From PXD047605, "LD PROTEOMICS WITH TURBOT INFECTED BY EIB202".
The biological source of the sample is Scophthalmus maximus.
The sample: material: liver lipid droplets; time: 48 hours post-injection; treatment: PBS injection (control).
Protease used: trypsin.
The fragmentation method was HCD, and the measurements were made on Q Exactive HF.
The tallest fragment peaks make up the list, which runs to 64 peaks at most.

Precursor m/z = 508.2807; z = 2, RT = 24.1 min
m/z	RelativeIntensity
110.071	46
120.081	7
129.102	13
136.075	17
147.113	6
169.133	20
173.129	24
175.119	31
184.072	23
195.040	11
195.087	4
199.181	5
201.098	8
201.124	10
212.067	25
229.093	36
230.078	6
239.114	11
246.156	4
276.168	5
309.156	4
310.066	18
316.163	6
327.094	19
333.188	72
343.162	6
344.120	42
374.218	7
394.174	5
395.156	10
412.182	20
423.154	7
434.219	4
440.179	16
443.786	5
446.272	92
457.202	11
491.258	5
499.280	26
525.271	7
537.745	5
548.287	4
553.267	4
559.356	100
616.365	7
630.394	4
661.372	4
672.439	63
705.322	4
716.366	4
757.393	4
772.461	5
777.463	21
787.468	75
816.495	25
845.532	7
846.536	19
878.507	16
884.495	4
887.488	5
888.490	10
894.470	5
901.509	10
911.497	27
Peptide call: NNDLLIGTR
Probability: 0.99
Modifications: none
Molecular formula: C42H74N14O15
Calculated monoisotopic mass: 1014.5458 Da
Precursor mass error: +1.0 ppm
Bond coverage: 8 of 8
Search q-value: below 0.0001
Precursor neutral mass: 1014.547 Da
Peak assignments: y1 at 175.12, y2 at 276.17, y3 at 333.19, y4 at 446.27, y5 at 559.36, y6 at 672.44, y7 at 787.47, y8 at 901.51, b2 at 229.09, b3 at 344.12, b4 at 457.20, y3-NH3 at 316.16, b2-NH3 at 212.07, b3-NH3 at 327.09, b4-NH3 at 440.18, b5-NH3 at 553.27, a2 at 201.10, parent-H2O^2 at 499.28, ND internal at 230.08, NDL internal at 343.16